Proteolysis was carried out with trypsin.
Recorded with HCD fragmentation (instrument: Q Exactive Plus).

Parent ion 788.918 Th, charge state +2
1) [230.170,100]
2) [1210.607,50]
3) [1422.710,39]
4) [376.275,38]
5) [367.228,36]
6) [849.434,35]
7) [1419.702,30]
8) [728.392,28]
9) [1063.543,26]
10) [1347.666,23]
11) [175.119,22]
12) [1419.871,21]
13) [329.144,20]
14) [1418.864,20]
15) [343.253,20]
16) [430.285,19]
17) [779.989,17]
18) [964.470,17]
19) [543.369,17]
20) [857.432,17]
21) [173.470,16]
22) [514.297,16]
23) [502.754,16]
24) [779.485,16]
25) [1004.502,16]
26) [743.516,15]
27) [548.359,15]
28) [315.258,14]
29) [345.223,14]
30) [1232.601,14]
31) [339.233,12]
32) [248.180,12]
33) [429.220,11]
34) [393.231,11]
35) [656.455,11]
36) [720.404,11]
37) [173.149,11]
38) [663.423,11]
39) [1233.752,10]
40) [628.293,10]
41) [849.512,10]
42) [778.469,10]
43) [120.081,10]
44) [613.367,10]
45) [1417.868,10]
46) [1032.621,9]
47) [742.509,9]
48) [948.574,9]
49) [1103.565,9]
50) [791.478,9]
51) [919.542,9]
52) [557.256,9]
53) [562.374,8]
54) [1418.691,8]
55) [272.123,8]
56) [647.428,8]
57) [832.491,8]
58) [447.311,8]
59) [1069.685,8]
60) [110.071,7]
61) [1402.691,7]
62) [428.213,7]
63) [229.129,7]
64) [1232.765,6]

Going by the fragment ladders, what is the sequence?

Given a precursor m/z of 788.918 and a charge of 2+, the neutral mass equals 1575.821 Da.

From a start of water plus a proton (19.018), the y ions read from the C-terminal end:
y1 175.119: +156.101 = R
y3 345.223: +170.104 = a mass that would fit A + V, or G + L/I
y 720.404: +375.181 = an unread stretch
y 964.470: +244.066 = a mass that would fit D + E
y 1063.543: +99.073 = V
y 1210.607: +147.064 = F
Delta mass, final y ion to intact peptide (MH+): 366.22 = H with the terminal +229.16

With a proton (1.007) as the starting point, the b ladder from the N-terminus reads:
b1 367.228: +366.221 = H with the terminal +229.16
b2 514.297: +147.069 = F
b3 613.367: +99.070 = V
b4 728.392: +115.025 = D
b5 857.432: +129.040 = E
b6 1004.502: +147.070 = F
b7 1103.565: +99.063 = V
b8 1232.601: +129.036 = E
From the final b ion to the full peptide (MH+, water subtracted): 326.22 = an unread stretch

Sequence with mass gaps: [TMT6plex]-HFVDEFVE<gap 170.104>R.

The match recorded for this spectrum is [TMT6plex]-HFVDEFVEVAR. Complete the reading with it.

Gap 170.104 -> VA (170.106)
Calculated mass 1575.825 Da; observed 1575.821 Da.

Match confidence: 0.99
Ion assignments: 110.071 imm. H, 120.081 imm. F, 175.119 y1, 229.129 y2-NH3, 230.170 cleaved tag, 339.233 a1, 345.223 y3, 367.228 b1, 429.220 b5 2+, 502.754 b6 2+, 514.297 b2, 613.367 b3, 720.404 y6, 728.392 b4, 857.432 b5, 964.470 y8, 1004.502 b6, 1063.543 y9, 1103.565 b7, 1210.607 y10, 1232.601 b8